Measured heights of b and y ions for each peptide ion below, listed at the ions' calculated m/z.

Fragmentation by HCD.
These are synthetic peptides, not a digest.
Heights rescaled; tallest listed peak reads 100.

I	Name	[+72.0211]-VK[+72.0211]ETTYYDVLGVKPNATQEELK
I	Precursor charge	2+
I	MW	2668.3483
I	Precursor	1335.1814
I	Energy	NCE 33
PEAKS
Mz 147.113 Int 8 = y1
Mz 172.097 Int 3 = b1
Mz 260.197 Int 7 = y2
Mz 372.213 Int 100 = b2
Mz 501.255 Int 48 = b3
Mz 518.282 Int 7 = y4
Mz 602.303 Int 15 = b4
Mz 646.341 Int 6 = y5
Mz 703.351 Int 5 = b5
Mz 747.388 Int 7 = y6
Mz 818.425 Int 6 = y7
Mz 820.946 Int 5 = y15++
Mz 932.468 Int 4 = y8
Mz 1012.515 Int 9 = b17++
Mz 1029.521 Int 84 = y9
Mz 1157.616 Int 31 = y10
Mz 1256.684 Int 8 = y11
Mz 1313.706 Int 36 = y12
Mz 1426.790 Int 18 = y13
Mz 1525.858 Int 11 = y14
Mz 1640.885 Int 7 = y15
Mz 1803.949 Int 12 = y16

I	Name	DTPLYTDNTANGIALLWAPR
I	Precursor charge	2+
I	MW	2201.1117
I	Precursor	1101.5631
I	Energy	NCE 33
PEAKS
Mz 175.119 Int 25 = y1
Mz 217.082 Int 8 = b2
Mz 272.172 Int 62 = y2
Mz 314.135 Int 28 = b3
Mz 343.209 Int 72 = y3
Mz 427.219 Int 30 = b4
Mz 529.288 Int 72 = y4
Mz 590.282 Int 31 = b5
Mz 642.372 Int 61 = y5
Mz 691.330 Int 3 = b6
Mz 755.456 Int 29 = y6
Mz 806.357 Int 2 = b7
Mz 826.493 Int 70 = y7
Mz 920.400 Int 2 = b8
Mz 939.577 Int 15 = y8
Mz 993.526 Int 4 = y18++
Mz 996.599 Int 60 = y9
Mz 1021.447 Int 3 = b9
Mz 1092.484 Int 2 = b10
Mz 1110.642 Int 64 = y10
Mz 1181.679 Int 77 = y11
Mz 1263.549 Int 2 = b12
Mz 1282.727 Int 42 = y12
Mz 1396.770 Int 59 = y13
Mz 1511.797 Int 57 = y14
Mz 1612.844 Int 100 = y15
Mz 1775.907 Int 37 = y16
Mz 1888.992 Int 4 = y17
Mz 1986.044 Int 2 = y18

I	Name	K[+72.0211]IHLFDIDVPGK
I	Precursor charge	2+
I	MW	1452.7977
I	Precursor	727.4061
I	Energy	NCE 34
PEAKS
Mz 147.113 Int 13 = y1
Mz 204.134 Int 20 = y2
Mz 301.187 Int 100 = y3
Mz 314.207 Int 3 = b2
Mz 400.255 Int 13 = y4
Mz 413.727 Int 2 = b6++
Mz 451.266 Int 27 = b3
Mz 515.282 Int 1 = y5
Mz 527.782 Int 3 = b8++
Mz 564.350 Int 13 = b4
Mz 570.806 Int 8 = y10++
Mz 627.348 Int 1 = y11++
Mz 628.366 Int 2 = y6
Mz 711.419 Int 7 = b5
Mz 743.393 Int 1 = y7
Mz 826.446 Int 15 = b6
Mz 890.462 Int 6 = y8
Mz 939.530 Int 8 = b7
Mz 1003.546 Int 5 = y9
Mz 1054.557 Int 49 = b8
Mz 1140.605 Int 6 = y10
Mz 1153.625 Int 18 = b9

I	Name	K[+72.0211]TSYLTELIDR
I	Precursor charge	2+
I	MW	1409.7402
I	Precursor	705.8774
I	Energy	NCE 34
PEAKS
Mz 175.119 Int 28 = y1
Mz 290.146 Int 6 = y2
Mz 302.171 Int 22 = b2
Mz 389.203 Int 15 = b3
Mz 403.230 Int 7 = y3
Mz 448.224 Int 1 = b7++
Mz 516.314 Int 14 = y4
Mz 552.266 Int 2 = b4
Mz 561.308 Int 1 = b9++
Mz 645.357 Int 10 = y5
Mz 665.350 Int 1 = b5
Mz 746.404 Int 41 = y6
Mz 859.488 Int 36 = y7
Mz 1022.552 Int 27 = y8
Mz 1109.584 Int 100 = y9
Mz 1210.631 Int 35 = y10

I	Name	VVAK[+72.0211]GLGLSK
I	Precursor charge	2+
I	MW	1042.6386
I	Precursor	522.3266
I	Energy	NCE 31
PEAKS
Mz 147.113 Int 8 = y1
Mz 199.144 Int 53 = b2
Mz 234.145 Int 12 = y2
Mz 270.181 Int 5 = b3
Mz 320.705 Int 1 = b6++
Mz 347.229 Int 4 = y3
Mz 387.740 Int 8 = y7++
Mz 404.250 Int 13 = y4
Mz 423.258 Int 15 = y8++
Mz 470.297 Int 2 = b4
Mz 472.792 Int 6 = y9++
Mz 517.334 Int 5 = y5
Mz 527.319 Int 1 = b5
Mz 574.356 Int 46 = y6
Mz 640.403 Int 1 = b6
Mz 697.424 Int 1 = b7
Mz 774.472 Int 22 = y7
Mz 845.509 Int 100 = y8
Mz 944.578 Int 13 = y9

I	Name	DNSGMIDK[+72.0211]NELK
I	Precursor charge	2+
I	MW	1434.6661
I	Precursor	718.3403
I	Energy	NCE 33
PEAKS
Mz 147.113 Int 25 = y1
Mz 230.077 Int 53 = b2
Mz 260.197 Int 19 = y2
Mz 317.109 Int 7 = b3
Mz 374.131 Int 16 = b4
Mz 389.239 Int 11 = y3
Mz 503.282 Int 24 = y4
Mz 505.171 Int 6 = b5
Mz 703.398 Int 40 = y5
Mz 818.425 Int 94 = y6
Mz 931.509 Int 100 = y7
Mz 1062.550 Int 23 = y8
Mz 1119.571 Int 35 = y9
Mz 1206.604 Int 26 = y10

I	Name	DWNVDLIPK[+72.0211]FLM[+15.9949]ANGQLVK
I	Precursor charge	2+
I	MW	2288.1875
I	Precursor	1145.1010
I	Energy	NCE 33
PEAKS
Mz 147.113 Int 11 = y1
Mz 246.181 Int 8 = y2
Mz 302.114 Int 77 = b2
Mz 359.265 Int 6 = y3
Mz 416.156 Int 78 = b3
Mz 487.324 Int 3 = y4
Mz 515.225 Int 39 = b4
Mz 544.345 Int 15 = y5
Mz 630.252 Int 30 = b5
Mz 658.388 Int 18 = y6
Mz 707.374 Int 3 = b11++
Mz 717.395 Int 13 = y12++
Mz 729.425 Int 18 = y7
Mz 743.336 Int 42 = b6
Mz 856.420 Int 13 = b7
Mz 873.432 Int 3 = b14++
Mz 876.461 Int 9 = y8
Mz 1136.613 Int 13 = y10
Mz 1336.729 Int 6 = y11
Mz 1433.782 Int 100 = y12
Mz 1546.866 Int 10 = y13
Mz 1774.977 Int 4 = y15

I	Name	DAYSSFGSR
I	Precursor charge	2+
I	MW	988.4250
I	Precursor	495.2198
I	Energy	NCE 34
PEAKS
Mz 175.119 Int 15 = y1
Mz 187.071 Int 15 = b2
Mz 262.151 Int 1 = y2
Mz 319.172 Int 12 = y3
Mz 350.135 Int 5 = b3
Mz 437.167 Int 1 = b4
Mz 466.241 Int 18 = y4
Mz 553.273 Int 44 = y5
Mz 640.305 Int 100 = y6
Mz 803.368 Int 43 = y7
Mz 874.405 Int 1 = y8